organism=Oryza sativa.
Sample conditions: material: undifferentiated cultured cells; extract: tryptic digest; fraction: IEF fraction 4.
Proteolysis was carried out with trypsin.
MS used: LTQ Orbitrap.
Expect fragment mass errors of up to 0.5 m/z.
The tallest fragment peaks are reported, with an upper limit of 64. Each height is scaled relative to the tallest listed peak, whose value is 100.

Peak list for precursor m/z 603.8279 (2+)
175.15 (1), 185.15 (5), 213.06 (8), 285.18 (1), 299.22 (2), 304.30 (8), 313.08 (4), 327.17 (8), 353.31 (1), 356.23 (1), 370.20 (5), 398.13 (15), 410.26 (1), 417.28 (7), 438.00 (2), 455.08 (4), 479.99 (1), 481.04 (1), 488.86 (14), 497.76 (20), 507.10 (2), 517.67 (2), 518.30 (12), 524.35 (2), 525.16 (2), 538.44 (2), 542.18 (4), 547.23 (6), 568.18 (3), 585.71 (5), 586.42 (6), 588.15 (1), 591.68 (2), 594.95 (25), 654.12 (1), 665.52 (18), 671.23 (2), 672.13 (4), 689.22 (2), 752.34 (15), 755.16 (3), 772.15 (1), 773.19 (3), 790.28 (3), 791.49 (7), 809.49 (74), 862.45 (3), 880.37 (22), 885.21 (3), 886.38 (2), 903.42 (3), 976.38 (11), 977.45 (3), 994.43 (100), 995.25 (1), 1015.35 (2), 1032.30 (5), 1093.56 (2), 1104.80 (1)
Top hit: IVNAGSFTIER (prob. 0.99)
Elemental formula: C53H87N15O17
Calculated mass: 1205.6404 Da
Mass error: +0.7 ppm
Bonds covered: 10 of 10
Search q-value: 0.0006
Neutral mass: 1205.641 Da
Residues whose order the peaks leave open: none
Identified fragments:
175.15 1 n/a
185.15 5 a2
213.06 8 b2
285.18 1 n/a
299.22 2 a3
304.30 8 y2
313.08 4 n/a
327.17 8 b3
353.31 1 n/a
356.23 1 n/a
370.20 5 a4
398.13 15 b4
410.26 1 n/a
417.28 7 y3
438.00 2 n/a
455.08 4 b5
479.99 1 n/a
481.04 1 n/a
488.86 14 y9-H2O(2+)
497.76 20 y9(2+)
507.10 2 n/a
517.67 2 n/a
518.30 12 y4
524.35 2 b6-H2O
525.16 2 b6-NH3
538.44 2 n/a
542.18 4 b6
547.23 6 y10(2+)
568.18 3 n/a
585.71 5 n/a
586.42 6 n/a
588.15 1 n/a
591.68 2 n/a
594.95 25 precursor-H2O(2+)
654.12 1 n/a
665.52 18 y5
671.23 2 b7-H2O
672.13 4 n/a
689.22 2 b7
752.34 15 y6
755.16 3 n/a
772.15 1 n/a
773.19 3 b8-NH3
790.28 3 b8
791.49 7 y7-H2O
809.49 74 y7
862.45 3 y8-H2O
880.37 22 y8
885.21 3 n/a
886.38 2 n/a
903.42 3 b9
976.38 11 y9-H2O
977.45 3 n/a
994.43 100 y9
995.25 1 y9 13C
1015.35 2 n/a
1032.30 5 b10
1093.56 2 n/a
1104.80 1 n/a